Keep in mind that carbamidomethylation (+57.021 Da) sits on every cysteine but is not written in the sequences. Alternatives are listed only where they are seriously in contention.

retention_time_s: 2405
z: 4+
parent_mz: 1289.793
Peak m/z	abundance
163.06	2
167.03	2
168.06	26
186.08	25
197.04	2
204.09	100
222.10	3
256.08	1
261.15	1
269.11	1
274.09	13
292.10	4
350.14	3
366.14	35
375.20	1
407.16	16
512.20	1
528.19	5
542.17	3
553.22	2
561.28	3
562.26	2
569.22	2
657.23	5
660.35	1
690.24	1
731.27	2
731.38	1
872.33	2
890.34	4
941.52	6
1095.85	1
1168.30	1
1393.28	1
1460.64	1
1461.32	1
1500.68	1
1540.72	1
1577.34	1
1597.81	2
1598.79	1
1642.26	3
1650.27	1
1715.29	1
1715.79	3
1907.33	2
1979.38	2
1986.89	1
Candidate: MHYDQSQPPYYNVTAMNVPIAVWNGGK with an N-glycan of about 2076 Da, composition not settled
Estimated confidence: 0.90
Could also be: none close
Neutral mass: 5155.143 Da
Peak annotations:
ion	m/z
HexNAc oxonium	204.09
HexHexNAc oxonium	366.14
HexNAc-2H2O oxonium	168.06
HexNAc-H2O oxonium	186.08
NeuAc-H2O oxonium	274.09
y9	941.52
Hex2HexNAc oxonium	528.19
HexHexNAcNeuAc oxonium	657.23
NeuAc oxonium	292.10
b7	890.34
Y1^2	1642.26
y5	561.28
b7-18	872.33
y3	261.15
b2	269.11
y4	375.20
y6	660.35
y7	731.38
Y5^2	1986.89
Y0^2	1540.72

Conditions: Peptides were generated by digestion with trypsin. Fragmentation used: HCD.